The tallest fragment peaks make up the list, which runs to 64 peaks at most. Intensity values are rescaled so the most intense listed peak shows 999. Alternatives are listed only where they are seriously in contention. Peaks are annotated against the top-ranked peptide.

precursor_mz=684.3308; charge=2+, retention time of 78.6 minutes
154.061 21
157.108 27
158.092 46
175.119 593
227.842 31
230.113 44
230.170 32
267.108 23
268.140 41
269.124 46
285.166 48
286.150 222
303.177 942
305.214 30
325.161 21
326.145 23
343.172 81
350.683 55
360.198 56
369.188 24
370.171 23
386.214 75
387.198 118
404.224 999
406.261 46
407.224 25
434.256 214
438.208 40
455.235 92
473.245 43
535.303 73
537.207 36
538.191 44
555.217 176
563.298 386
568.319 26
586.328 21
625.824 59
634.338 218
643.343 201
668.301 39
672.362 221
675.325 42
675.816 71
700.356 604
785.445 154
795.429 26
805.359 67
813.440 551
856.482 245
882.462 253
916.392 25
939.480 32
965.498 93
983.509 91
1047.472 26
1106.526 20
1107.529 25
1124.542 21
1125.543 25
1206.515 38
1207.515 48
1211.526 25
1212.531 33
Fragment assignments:
157.108: y1-H2O+
158.092: y1-NH3+
175.119: y1+
230.113: internal-TQ
267.108: internal-EH
285.166: y2-H2O+
286.150: y2-NH3+
303.177: y2+
305.214: whole tag
386.214: y3-H2O+
387.198: y3-NH3+
404.224: y3+
406.261: a1+
407.224: b4++
434.256: b1+
535.303: a2+
537.207: y4-H2O+
538.191: y4-NH3+
555.217: y4+
563.298: b2+
668.301: y5+
672.362: a3+
675.325: p-H2O++
675.816: p-NH3++
700.356: b3+
785.445: a4+
795.429: b4-H2O+
805.359: y6+
813.440: b4+
916.392: y7-H2O+
1047.472: b6-H2O+
First choice: (tmtpro)-EEHLC(triox)TQR
Certainty: 0.90
Lower-ranked matches: none close
Modifications: a TMTpro tag on the N-terminus and trioxidation on C5; Monoisotopic mass: 1366.6472 Da; Mass error: -0.1 ppm; Explained intensity: 74%; Cleavages seen: 7 of 7; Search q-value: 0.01; Protein match: Isoform 2 of Tropomyosin alpha-3 chain (TPM3, P06753-2); Taxon: Homo sapiens

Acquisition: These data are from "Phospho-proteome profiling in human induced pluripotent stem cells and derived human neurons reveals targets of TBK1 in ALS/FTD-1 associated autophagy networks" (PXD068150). The analysed material came from Homo sapiens. The sample: method: TMTpro 18-plex, Orbitrap HCD MS2. Protease: trypsin. Fragmentation = HCD.